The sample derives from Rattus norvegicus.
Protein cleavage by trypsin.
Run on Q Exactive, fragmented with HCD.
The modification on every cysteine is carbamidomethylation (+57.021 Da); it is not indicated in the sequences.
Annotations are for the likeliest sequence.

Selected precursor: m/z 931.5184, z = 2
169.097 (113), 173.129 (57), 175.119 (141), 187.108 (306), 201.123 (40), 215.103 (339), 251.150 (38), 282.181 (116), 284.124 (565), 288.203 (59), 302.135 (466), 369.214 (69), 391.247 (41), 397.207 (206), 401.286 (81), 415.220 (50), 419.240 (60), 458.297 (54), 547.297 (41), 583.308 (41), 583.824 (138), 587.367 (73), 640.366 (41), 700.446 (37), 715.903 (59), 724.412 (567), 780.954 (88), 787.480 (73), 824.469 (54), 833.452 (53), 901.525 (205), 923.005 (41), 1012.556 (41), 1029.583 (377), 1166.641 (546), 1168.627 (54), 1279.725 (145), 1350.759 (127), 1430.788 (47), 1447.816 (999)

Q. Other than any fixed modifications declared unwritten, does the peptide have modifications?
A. The answer is no.

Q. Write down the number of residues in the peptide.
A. Residue count: 16.

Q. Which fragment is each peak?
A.
- 169.097: int PA
- 173.129: int SL-CO
- 175.119: y1
- 187.108: a2
- 201.123: int SL
- 215.103: b2
- 251.150: int LH
- 282.181: int LPA
- 284.124: b3-H2O
- 288.203: y2
- 302.135: b3
- 369.214: int SLPA
- 397.207: b4-H2O
- 401.286: y3
- 415.220: b4
- 419.240: int PALH
- 547.297: int PALHQ
- 583.308: b6
- 583.824: y9 2+
- 587.367: y4
- 640.366: y10 2+
- 700.446: y5
- 715.903: y12-NH3 2+
- 724.412: y12 2+
- 780.954: y13 2+
- 787.480: y6
- 824.469: y14 2+
- 833.452: b8
- 901.525: y7
- 923.005: p-NH3 2+
- 1012.556: y8-NH3
- 1029.583: y8
- 1166.641: y9
- 1279.725: y10
- 1350.759: y11
- 1430.788: y12-NH3
- 1447.816: y12

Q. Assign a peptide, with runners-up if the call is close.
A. DVSLPALHQNSLWLLR (99%)

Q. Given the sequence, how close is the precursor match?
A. theoretical_mz=931.5178; error=+0.7 ppm.